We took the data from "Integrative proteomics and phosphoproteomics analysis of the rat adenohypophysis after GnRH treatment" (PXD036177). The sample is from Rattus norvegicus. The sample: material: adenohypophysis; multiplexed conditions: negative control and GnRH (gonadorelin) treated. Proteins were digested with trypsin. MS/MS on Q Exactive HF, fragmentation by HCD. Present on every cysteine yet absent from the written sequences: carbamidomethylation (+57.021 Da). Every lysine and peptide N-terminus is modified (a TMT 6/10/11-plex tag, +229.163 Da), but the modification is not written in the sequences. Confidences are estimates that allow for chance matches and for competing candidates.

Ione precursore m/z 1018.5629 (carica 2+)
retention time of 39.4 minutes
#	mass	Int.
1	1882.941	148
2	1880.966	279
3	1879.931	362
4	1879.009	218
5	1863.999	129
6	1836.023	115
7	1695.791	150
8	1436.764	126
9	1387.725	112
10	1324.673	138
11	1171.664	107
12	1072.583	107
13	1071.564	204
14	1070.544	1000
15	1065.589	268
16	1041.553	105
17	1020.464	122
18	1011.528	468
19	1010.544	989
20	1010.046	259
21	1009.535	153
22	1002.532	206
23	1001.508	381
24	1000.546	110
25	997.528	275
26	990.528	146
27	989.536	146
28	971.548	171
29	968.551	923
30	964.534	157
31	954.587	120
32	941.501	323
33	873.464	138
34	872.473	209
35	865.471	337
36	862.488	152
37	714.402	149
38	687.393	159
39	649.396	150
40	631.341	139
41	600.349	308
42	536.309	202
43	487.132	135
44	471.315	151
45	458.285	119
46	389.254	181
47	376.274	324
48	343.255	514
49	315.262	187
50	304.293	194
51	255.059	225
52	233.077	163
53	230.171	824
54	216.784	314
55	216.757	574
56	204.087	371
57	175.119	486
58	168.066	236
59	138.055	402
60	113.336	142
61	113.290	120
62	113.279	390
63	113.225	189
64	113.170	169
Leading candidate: LQESGQVTVSELCK, secure, 99%
Mods: only the fixed ones
Precursor error: +4.3 ppm
Explained intensity: 29%
Bond coverage: 11 of 13
From protein: E3 UFM1-protein ligase 1 (Ufl1, B2GV24)
Species: Rattus norvegicus
Measured neutral mass: 2035.111 Da
What each peak is: 376.274 (y1); 536.309 (y2); 649.396 (y3); 865.471 (y5); 964.534 (y6); 1065.589 (y7); 1436.764 (y11); 343.255 (b1); 471.315 (b2); 600.349 (b3); 687.393 (b4); 872.473 (b6); 971.548 (b7); 1072.583 (b8); 1171.664 (b9); 1387.725 (b11); 315.262 (a1); 1009.535 (parent-H2O++); 1010.046 (parent-NH3++); 230.171 (whole tag)